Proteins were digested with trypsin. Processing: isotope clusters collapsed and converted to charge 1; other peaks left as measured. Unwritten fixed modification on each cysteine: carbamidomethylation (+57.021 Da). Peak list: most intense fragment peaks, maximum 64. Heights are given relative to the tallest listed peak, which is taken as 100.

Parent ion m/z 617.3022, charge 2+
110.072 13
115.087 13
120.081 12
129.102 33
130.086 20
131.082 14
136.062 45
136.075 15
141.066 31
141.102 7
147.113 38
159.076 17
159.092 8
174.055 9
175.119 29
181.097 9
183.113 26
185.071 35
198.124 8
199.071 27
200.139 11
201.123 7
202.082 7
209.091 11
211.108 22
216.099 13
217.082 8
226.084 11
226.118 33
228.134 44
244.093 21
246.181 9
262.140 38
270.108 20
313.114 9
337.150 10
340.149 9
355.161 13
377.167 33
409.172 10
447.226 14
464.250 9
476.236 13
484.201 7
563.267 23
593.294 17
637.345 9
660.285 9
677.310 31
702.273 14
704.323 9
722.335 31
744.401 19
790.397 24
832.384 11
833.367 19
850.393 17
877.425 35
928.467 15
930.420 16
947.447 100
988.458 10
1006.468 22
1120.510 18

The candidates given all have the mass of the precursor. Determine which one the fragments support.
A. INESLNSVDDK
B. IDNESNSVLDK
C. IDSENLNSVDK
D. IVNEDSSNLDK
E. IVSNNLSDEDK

Answer: A

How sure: very high
Assigned peaks:
mz,ion
147.11,y1
262.14,y2
377.17,y3
476.24,y4
563.27,y5
677.31,y6
790.40,y7
877.43,y8
1006.47,y9
1120.51,y10
228.13,b2
129.10,y1-H2O
130.09,y1-NH3
660.29,y6-NH3
988.46,y9-H2O
211.11,b2-NH3
340.15,b3-NH3
200.14,a2